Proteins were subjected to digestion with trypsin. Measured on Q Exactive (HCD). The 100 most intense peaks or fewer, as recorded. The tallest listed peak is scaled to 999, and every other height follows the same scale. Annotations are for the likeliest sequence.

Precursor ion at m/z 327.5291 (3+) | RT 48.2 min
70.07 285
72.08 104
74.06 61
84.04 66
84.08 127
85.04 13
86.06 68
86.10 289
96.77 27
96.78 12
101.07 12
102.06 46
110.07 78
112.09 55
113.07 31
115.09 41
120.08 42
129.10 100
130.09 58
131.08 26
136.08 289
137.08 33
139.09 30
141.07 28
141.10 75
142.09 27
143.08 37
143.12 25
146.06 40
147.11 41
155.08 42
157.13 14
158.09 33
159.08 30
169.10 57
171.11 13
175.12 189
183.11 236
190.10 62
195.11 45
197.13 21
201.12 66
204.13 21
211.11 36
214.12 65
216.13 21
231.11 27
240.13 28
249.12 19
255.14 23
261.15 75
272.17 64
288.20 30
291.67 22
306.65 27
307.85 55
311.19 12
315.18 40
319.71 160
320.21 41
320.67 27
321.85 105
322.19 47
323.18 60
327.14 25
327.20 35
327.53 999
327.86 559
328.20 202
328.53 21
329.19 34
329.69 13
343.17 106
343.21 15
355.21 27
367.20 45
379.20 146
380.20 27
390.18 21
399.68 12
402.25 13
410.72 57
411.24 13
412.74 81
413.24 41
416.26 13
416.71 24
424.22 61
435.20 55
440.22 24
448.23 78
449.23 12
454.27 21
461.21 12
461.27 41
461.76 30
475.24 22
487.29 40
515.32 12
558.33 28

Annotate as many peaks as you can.
175.12: y_1 +R; 272.17: y_2 +P; 319.71: y_5++ +PLR; 412.74: y_7++ +GE; 343.17: b_3 +RGE; 440.22: b_4 +P; 355.21: b_6++ +LR; 158.09: y_1-NH3; 255.14: y_2-NH3; 411.24: y_3-NH3; 311.19: y_5-NH3++; 315.18: a_3; 321.85: precursor-NH3+++; 327.53: precursor+++; 70.07: imm(P); 84.04: imm(E-H2O); 86.10: imm(L/I); 102.06: imm(E); 112.09: imm(R-NH3); 320.21: y_5++ M+1; 322.19: precursor-NH3+++ M+1; 327.86: precursor+++ M+1; 328.20: precursor+++ M+2; 328.53: precursor+++ M+3; 413.24: y_7++ M+1

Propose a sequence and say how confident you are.
RGEPLRPR
Confidence: 0.99
Competing matches: none

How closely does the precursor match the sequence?
theoretical_mz=327.5298; error=-2.1 ppm.

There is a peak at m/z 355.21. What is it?
The ion at m/z 355.21 is b_6++, corresponding to the first 6 residues (RGEPLR), charge 2+.

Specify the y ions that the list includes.
y1, y2, y5 and y7.